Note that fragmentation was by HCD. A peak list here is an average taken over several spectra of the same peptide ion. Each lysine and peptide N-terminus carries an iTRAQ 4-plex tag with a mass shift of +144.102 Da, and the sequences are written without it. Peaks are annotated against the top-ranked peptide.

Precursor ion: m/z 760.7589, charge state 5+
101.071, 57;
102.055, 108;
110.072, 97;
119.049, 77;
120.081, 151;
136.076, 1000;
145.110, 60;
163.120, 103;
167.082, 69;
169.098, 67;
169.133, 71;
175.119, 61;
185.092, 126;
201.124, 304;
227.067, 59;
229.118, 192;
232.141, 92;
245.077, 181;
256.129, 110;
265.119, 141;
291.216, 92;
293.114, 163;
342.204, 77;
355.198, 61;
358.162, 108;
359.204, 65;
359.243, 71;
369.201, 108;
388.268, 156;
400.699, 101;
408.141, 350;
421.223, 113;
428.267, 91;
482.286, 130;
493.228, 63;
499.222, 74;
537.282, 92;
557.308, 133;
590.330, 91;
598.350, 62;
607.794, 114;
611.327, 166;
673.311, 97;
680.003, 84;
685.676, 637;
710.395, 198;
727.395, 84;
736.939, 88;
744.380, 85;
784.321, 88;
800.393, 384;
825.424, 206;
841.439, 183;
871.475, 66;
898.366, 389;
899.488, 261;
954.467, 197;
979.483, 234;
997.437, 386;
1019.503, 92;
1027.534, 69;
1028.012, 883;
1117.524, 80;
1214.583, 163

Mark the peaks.
175.119 → y1
232.141 → y2
369.201 → y3
482.286 → y4
611.327 → y5
710.395 → y6
825.424 → y7
954.467 → y8
1117.524 → y9
1214.583 → y10
607.794 → y10^2
979.483 → y15^2
1028.012 → y16^2
685.676 → y16^3
359.243 → b2
784.321 → b5
898.366 → b6
997.437 → b7
1019.503 → y16-17^2
428.267 → b3-98
557.308 → b4-98
800.393 → b6-98
201.124 → internal DI-28
227.067 → internal ED-18
229.118 → internal DI
245.077 → internal ED
265.119 → internal YE-28
293.114 → internal YE
342.204 → internal DIL
358.162 → internal EDI
408.141 → internal YED
598.350 → internal PPMK
727.395 → internal PPMKE
744.380 → internal PMKEN
841.439 → internal PPMKEN
102.055 → Imm-E
110.072 → Imm-H
136.076 → Imm-Y
145.110 → tag ion

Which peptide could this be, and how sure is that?
* TLS[+79.9663]EENVYEDILDPPMKENPYEDVELHGR (95%)

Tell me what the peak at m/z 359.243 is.
The annotation at m/z 359.243 is b2, which stands for the first 2 residues (TL), charge 1+.

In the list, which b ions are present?
b2, b5, b6 and b7.

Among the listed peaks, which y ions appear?
y1, y2, y3, y4, y5, y6, y7, y8, y9, y10, y15 and y16.

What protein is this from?
DENN domain-containing protein 2A (Dennd2a, Q8C4S8), residues 356 to 384.